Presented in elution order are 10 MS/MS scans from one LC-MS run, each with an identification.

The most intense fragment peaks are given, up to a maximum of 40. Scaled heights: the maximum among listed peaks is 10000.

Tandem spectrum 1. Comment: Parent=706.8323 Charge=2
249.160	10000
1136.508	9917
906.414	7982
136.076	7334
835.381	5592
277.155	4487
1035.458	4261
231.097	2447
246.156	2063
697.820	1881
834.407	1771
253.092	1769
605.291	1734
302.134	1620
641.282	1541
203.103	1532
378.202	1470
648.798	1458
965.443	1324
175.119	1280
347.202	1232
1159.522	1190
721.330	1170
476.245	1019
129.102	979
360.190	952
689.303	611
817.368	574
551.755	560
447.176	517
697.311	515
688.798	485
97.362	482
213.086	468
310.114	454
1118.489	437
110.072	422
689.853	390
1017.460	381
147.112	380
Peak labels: 136.076 imm(Y), 175.119 y1, 203.103 internal TE-CO, 213.086 internal TE-H2O, 231.097 internal TE, 246.156 y2, 249.160 a2, 277.155 b2, 302.134 internal TEA, 347.202 y3, 360.190 b3-H2O, 378.202 b3, 476.245 y4, 605.291 y5, 641.282 y11-H2O²⁺, 697.820 prec-H2O²⁺, 817.368 y7-H2O, 835.381 y7, 906.414 y8, 1035.458 y9, 1118.489 y10-H2O, 1136.508 y10
Top candidate: LYTEAETEETAR
How sure: very high, 99%
Alternatives: none

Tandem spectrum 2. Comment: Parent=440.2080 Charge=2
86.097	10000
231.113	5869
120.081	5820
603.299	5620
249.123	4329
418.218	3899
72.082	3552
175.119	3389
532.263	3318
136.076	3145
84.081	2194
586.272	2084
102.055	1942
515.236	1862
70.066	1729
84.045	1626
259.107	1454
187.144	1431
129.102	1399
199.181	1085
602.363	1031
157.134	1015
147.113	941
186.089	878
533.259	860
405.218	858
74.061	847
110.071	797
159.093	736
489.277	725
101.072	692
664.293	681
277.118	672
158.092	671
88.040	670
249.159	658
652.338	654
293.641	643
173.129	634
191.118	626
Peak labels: 84.045 imm(E-H2O), 102.055 a1, 120.081 imm(F), 158.092 y1-NH3, 159.093 imm(W), 175.119 y1, 186.089 internal AN, 249.123 a2, 259.107 b2-H2O, 277.118 b2, 293.641 y5-NH3²⁺, 418.218 y3, 515.236 y4-NH3, 532.263 y4, 586.272 y5-NH3, 603.299 y5
Top candidate: EFANGWR
How sure: very high, 99%
Alternatives: none

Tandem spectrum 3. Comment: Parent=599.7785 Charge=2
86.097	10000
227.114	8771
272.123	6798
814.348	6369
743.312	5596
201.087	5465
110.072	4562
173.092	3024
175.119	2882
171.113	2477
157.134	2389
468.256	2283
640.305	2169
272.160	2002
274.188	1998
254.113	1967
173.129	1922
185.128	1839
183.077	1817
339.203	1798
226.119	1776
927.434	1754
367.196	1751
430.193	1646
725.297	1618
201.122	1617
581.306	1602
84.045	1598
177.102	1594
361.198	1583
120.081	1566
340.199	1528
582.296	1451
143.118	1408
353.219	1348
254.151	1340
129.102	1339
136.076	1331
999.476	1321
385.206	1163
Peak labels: 84.045 imm(E-H2O), 86.097 imm(L/I), 110.072 imm(H), 157.134 internal AL-CO, 173.092 a2, 183.077 b2-H2O, 185.128 internal AL, 201.087 b2, 227.114 y2, 254.113 b3-H2O, 272.123 b3, 340.199 y3, 367.196 b4-H2O, 385.206 b4, 468.256 y5, 640.305 y7, 725.297 y8-H2O, 743.312 y8, 814.348 y9, 927.434 y10
Top candidate: EAALACGDGAIHA
How sure: high, 90%
Alternatives: none

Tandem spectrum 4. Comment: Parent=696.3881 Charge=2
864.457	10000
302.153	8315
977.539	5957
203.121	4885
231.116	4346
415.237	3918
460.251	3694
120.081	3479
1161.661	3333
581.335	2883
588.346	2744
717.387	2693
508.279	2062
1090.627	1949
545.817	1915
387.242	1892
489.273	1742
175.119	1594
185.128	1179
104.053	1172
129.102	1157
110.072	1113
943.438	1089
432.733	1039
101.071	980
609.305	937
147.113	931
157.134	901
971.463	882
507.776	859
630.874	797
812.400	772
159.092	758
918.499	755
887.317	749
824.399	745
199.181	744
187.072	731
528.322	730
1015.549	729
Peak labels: 104.053 imm(M), 120.081 imm(F), 157.134 internal AL-CO, 175.119 y1, 185.128 internal AL, 203.121 a2, 231.116 b2, 302.153 b3, 387.242 a4, 415.237 b4, 432.733 y7²⁺, 460.251 y4, 489.273 y8²⁺, 528.322 b5, 545.817 y9²⁺, 581.335 y10²⁺, 588.346 y5, 630.874 y11²⁺, 717.387 y6, 864.457 y7, 977.539 y8, 1090.627 y9, 1161.661 y10
Top candidate: MVALIFEKPSTR
How sure: very high, 99%
Alternatives: none

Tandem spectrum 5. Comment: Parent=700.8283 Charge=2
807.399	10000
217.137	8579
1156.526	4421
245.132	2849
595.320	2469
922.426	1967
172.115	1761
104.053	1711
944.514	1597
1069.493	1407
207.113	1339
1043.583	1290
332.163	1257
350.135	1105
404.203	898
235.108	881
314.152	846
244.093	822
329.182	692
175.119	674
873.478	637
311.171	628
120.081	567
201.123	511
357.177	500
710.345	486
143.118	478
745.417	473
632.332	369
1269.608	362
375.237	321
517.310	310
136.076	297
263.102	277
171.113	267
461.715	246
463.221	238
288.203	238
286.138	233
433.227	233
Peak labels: 104.053 imm(M), 120.081 imm(F), 136.076 imm(Y), 175.119 y1, 201.123 internal LS, 207.113 internal SF-CO, 217.137 a2, 235.108 internal SF, 245.132 b2, 263.102 internal FD, 288.203 y2, 314.152 b3-H2O, 332.163 b3, 350.135 internal SFD, 375.237 y3, 404.203 y7²⁺, 461.715 y8²⁺, 463.221 internal LSFD, 595.320 y5, 710.345 y6, 807.399 y7, 922.426 y8, 1069.493 y9, 1156.526 y10, 1269.608 y11
Top candidate: MLSFDPDGYSLR
How sure: very high, 99%
Alternatives: none
Looks chimeric with: ADGIVAQIDQTLR/2 at m/z 700.38, with 244.093 b3, 357.177 b4, 517.310 y4, 632.332 y5, 745.417 y6, 873.478 y7, 944.514 y8, 1043.583 y9

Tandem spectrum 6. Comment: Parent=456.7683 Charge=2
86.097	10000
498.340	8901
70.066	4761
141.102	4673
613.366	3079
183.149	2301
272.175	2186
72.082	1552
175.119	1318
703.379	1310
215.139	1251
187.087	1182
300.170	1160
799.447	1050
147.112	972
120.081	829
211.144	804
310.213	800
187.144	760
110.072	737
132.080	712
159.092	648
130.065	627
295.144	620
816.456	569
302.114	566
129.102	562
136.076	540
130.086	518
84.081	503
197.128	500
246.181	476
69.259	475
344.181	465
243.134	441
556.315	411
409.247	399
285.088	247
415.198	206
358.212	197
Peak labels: 70.066 imm(P), 86.097 imm(L/I), 159.092 imm(W), 175.119 y1, 183.149 internal PL-CO, 211.144 internal PL, 272.175 a2, 300.170 b2, 302.114 internal WD, 415.198 b3, 498.340 y4, 613.366 y5, 799.447 y6
Top candidate: LWDPLLR
How sure: high, 95%
Alternatives: none

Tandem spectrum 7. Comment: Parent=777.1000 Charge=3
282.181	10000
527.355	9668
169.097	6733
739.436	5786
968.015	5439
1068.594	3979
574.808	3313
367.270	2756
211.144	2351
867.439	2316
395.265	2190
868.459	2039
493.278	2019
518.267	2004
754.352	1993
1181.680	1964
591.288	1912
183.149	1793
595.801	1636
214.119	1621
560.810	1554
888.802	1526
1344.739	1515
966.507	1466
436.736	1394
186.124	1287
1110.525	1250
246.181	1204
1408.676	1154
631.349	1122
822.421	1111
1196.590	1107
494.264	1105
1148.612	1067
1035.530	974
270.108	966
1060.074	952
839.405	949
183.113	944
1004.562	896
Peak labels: 169.097 internal PA, 183.149 a2, 211.144 b2, 246.181 y2, 282.181 b3, 367.270 a4, 395.265 b4, 493.278 b9²⁺, 494.264 internal PDPAL, 527.355 y5, 574.808 b10²⁺, 591.288 internal PVEHQ, 631.349 b11²⁺, 739.436 y7, 754.352 internal PVEHQY, 968.015 y17²⁺, 1060.074 y19²⁺, 1068.594 y10, 1148.612 b10, 1181.680 y11, 1344.739 y12
Top candidate: IPAIPVEHQYIVTEPDPALVK
How sure: high, 90%
Alternatives: none

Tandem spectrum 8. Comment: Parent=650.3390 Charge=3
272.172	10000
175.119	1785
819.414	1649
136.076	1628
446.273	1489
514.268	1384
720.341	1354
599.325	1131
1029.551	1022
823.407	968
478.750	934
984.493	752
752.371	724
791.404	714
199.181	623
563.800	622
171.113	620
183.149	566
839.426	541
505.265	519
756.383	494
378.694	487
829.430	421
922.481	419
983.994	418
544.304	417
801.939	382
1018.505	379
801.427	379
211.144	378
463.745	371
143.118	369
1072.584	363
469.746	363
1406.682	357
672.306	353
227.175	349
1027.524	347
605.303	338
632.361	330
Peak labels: 143.118 a2, 171.113 b2, 175.119 y1, 272.172 y2, 469.746 b9-H2O²⁺, 478.750 b9²⁺, 505.265 b10-H2O²⁺, 514.268 b10²⁺, 563.800 b11²⁺, 599.325 b12²⁺, 605.303 y5, 752.371 y6, 801.427 b8-H2O, 823.407 y7, 839.426 b16²⁺, 922.481 y8, 1027.524 b10
Top candidate: LGTPEHIAHAVAFFADPR
How sure: high, 90%
Alternatives: none

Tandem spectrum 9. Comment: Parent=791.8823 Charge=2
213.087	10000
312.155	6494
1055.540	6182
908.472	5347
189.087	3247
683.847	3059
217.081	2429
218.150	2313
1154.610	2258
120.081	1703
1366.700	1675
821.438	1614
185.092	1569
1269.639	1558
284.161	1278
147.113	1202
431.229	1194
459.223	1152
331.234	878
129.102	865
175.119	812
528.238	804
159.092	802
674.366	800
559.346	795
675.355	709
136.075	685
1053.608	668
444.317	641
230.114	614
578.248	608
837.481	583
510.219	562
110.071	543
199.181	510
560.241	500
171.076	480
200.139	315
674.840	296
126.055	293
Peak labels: 120.081 imm(F), 129.102 y1-H2O, 147.113 y1, 185.092 internal PD-CO, 189.087 a2, 200.139 y2-H2O, 213.087 internal PD, 217.081 b2, 218.150 y2, 312.155 internal PDV, 331.234 y3, 444.317 y4, 459.223 internal PDVF, 510.219 b5-H2O, 559.346 y5, 674.366 y6, 674.840 y12-H2O²⁺, 683.847 y12²⁺, 821.438 y7, 908.472 y8, 1055.540 y9, 1154.610 y10, 1269.639 y11
Top candidate: SEPDVFSFDDLIAK
How sure: very high, 99%
Alternatives: none

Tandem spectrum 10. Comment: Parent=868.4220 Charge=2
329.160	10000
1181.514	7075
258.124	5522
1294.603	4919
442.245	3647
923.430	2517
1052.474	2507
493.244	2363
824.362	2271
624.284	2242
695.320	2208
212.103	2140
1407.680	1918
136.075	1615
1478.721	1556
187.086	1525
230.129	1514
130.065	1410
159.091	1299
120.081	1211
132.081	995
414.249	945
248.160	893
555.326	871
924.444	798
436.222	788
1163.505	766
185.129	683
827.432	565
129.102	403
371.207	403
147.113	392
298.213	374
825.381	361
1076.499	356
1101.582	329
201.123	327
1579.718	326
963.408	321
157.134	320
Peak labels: 129.102 y1-H2O, 147.113 y1, 157.134 internal AL-CO, 159.091 imm(W), 185.129 internal AL, 230.129 a2, 248.160 y2, 258.124 b2, 298.213 internal ALI, 329.160 b3, 371.207 internal WAL, 414.249 a4, 436.222 y4, 442.245 b4, 493.244 y5, 555.326 b5, 624.284 y6, 695.320 y7, 824.362 y8, 923.430 y9, 1052.474 y10, 1163.505 y11-H2O, 1181.514 y11, 1294.603 y12, 1407.680 y13, 1478.721 y14
Top candidate: AWALIEEVEAMGGMTK
How sure: very high, 99%
Alternatives: none

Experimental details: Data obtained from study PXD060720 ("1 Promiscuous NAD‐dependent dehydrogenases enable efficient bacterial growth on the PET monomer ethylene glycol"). Source organism: Paracoccus denitrificans SD1. Conditions of this sample: material: cells. enzyme=trypsin. Peptides were fragmented with HCD and the spectra were recorded on Orbitrap Exploris 480.